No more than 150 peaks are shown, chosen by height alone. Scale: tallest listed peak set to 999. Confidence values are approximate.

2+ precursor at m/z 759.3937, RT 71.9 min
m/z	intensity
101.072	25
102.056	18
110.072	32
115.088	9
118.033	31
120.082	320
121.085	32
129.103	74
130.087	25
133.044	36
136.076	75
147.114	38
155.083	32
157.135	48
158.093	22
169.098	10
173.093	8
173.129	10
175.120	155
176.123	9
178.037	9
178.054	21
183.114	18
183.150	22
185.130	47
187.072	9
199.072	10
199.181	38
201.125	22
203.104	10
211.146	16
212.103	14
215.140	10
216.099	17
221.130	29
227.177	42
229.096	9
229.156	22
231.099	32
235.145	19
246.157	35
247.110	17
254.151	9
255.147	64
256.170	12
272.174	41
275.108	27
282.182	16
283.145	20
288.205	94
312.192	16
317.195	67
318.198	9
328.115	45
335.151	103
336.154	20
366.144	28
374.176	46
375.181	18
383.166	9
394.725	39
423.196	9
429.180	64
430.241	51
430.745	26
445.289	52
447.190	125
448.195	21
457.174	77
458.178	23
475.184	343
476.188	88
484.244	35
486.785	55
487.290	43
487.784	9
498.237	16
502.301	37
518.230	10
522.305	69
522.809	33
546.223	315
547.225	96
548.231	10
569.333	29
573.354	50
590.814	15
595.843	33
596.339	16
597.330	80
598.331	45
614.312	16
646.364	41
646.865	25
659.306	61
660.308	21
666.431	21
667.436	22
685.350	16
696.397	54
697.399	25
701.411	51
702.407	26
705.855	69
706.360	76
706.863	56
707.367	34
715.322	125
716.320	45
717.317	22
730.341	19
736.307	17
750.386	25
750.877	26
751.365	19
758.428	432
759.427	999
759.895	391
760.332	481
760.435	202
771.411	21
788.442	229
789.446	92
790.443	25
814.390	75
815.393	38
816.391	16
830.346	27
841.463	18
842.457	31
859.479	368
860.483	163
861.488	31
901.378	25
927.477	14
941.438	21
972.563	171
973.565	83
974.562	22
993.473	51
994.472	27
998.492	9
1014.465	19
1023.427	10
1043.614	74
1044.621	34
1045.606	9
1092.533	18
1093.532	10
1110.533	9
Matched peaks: 175.120 -> y1 +R | 246.157 -> y2 +A | 317.195 -> y3 +A | 445.289 -> y4 +K | 573.354 -> y5 +Q | 701.411 -> y6 +Q | 788.442 -> y7 +S | 394.725 -> y7 2+ | 859.479 -> y8 +A | 430.241 -> y8 2+ | 972.563 -> y9 +L | 486.785 -> y9 2+ | 522.305 -> y10 2+ +A | 595.843 -> y11 2+ +F | 646.364 -> y12 2+ +T | 328.115 -> b3 +[Gln->pyro-Glu]-QDT | 475.184 -> b4 +F | 546.223 -> b5 +A | 659.306 -> b6 +L | 730.341 -> b7 +A | 158.093 -> y1-NH3 | 771.411 -> y7-NH3 | 841.463 -> y8-H2O | 842.457 -> y8-NH3 | 457.174 -> b4-H2O | 199.072 -> a2 | 447.190 -> a4 | 518.230 -> a5 | 750.386 -> precursor-H2O 2+ | 750.877 -> precursor-NH3 2+ | 157.135 -> int(AL-CO) | 185.130 -> int(AL) | 216.099 -> int(SQ) | 101.072 -> Q immonium | 120.082 -> F immonium | 121.085 -> F immonium iso1 | 176.123 -> y1 iso1 | 318.198 -> y3 iso1 | 430.745 -> y8 2+ iso1 | 448.195 -> a4 iso1 | 458.178 -> b4-H2O iso1 | 476.188 -> b4 iso1 | 487.290 -> y9 2+ iso1 | 522.809 -> y10 2+ iso1 | 547.225 -> b5 iso1 | 548.231 -> b5 iso2 | 596.339 -> y11 2+ iso1 | 646.865 -> y12 2+ iso1 | 660.308 -> b6 iso1 | 789.446 -> y7 iso1 | 790.443 -> y7 iso2 | 860.483 -> y8 iso1 | 861.488 -> y8 iso2 | 973.565 -> y9 iso1 | 974.562 -> y9 iso2
Candidate: [Gln->pyro-Glu]-QDTFALASQQKAAR
Posterior probability: 0.99
Mods: cyclisation to pyroglutamate on the N-terminus
Formula: C65H104N20O22
Calculated monoisotopic mass: 1516.7634 Da
Error: +6.2 ppm
Matched intensity: 43%
Cleavages seen: 12 of 13
Source protein: 3-ketoacyl-CoA thiolase, peroxisomal (ACAA1, P09110)
Neutral mass: 1516.773 Da

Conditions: Sample species: Homo sapiens. Proteolysis was carried out with trypsin. The fragmentation method was HCD.